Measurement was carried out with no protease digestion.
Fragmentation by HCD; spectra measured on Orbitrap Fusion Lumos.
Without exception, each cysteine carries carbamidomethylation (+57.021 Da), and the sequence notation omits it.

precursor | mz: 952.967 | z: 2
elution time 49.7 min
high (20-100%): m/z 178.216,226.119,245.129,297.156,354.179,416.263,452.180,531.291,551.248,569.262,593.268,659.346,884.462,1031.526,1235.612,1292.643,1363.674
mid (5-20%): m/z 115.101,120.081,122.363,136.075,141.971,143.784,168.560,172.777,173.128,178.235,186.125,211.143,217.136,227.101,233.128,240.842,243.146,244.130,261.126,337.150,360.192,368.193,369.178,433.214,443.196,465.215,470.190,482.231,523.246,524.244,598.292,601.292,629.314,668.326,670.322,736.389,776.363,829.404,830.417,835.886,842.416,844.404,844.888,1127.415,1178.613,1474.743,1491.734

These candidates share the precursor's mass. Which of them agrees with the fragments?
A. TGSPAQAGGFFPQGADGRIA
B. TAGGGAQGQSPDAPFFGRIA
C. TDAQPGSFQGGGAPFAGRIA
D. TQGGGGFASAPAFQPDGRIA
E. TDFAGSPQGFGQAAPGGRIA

A

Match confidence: 0.99
Labelled peaks:
m/z 884.462: y9
m/z 1292.643: y13
m/z 354.179: int PQGA
m/z 1363.674: y14
m/z 416.263: y4
m/z 1031.526: y10
m/z 297.156: int PAQ
m/z 659.346: y7
m/z 1235.612: y12
m/z 531.291: y5
m/z 1491.734: y15
m/z 1178.613: y11
m/z 830.417: y17^2
m/z 524.244: b6-H2O
m/z 120.081: imm. F
m/z 368.193: int PAQA
m/z 670.322: b8